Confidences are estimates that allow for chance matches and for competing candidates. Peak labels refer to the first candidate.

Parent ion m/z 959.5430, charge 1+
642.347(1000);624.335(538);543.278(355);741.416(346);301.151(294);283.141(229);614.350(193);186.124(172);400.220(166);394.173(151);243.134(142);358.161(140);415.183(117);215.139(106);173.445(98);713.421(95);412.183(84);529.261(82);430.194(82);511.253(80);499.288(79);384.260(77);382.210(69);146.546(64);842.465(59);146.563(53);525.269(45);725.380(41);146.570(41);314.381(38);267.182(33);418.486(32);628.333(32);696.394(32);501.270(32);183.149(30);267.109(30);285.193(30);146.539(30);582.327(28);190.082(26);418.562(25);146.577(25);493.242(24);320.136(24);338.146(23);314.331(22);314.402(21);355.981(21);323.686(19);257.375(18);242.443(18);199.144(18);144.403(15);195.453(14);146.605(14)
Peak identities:
b2: 243.13
b3: 358.16
b4: 415.18
b5: 543.28
b6: 642.35
b7: 741.42
b8: 842.47
b5-H2O: 525.27
b6-H2O: 624.34
a2: 215.14
a6: 614.35
a7: 713.42
internal-GK: 186.12
internal-VV: 199.14
internal-GKV: 285.19
internal-DGK: 301.15
internal-GKVV: 384.26
internal-DGKV: 400.22
internal-EDGK: 430.19
Potential peptides:
* IEDGKVVTV (prob. 99%)
Matched intensity: 70% | Cleavages seen: 7 of 8 | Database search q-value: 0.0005 | Measured neutral mass: 958.536 Da | Order not fixed by the main ion series: I1-E2

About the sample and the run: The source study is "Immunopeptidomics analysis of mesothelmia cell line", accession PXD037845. Source species: Homo sapiens. The peptides were not produced by a protease digestion step. The spectra were recorded on Orbitrap Fusion.